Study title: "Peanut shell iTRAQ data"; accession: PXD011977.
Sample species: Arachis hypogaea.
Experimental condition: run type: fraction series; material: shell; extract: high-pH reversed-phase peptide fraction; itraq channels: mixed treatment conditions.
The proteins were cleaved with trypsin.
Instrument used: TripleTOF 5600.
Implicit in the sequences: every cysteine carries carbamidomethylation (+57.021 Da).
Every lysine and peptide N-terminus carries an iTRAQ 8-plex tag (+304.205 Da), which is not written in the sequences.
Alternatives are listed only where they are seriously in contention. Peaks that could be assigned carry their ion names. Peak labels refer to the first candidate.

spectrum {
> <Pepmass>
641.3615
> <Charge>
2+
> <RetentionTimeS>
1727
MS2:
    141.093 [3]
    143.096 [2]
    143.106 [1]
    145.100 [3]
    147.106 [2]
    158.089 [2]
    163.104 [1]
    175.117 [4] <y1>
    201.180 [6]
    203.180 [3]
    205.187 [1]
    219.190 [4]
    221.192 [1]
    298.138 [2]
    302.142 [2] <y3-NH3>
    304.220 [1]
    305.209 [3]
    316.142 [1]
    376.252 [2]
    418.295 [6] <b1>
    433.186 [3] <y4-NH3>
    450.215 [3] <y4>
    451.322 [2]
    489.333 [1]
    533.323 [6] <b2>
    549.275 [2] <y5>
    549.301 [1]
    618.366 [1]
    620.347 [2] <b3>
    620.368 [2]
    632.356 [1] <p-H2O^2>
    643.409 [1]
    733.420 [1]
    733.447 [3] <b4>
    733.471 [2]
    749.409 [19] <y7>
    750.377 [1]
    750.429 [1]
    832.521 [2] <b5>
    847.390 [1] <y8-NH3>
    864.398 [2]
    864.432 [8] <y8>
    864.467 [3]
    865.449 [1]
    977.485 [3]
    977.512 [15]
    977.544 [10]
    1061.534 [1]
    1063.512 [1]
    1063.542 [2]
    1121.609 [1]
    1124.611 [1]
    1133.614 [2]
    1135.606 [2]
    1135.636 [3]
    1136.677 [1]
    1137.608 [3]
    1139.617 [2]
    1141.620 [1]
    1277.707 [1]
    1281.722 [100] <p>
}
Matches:
  LDSLVMGSR (70%)
  LDSIVMGSR (30%)
Mass alone cannot separate the I and L versions.
Neutral mass: 1280.708 Da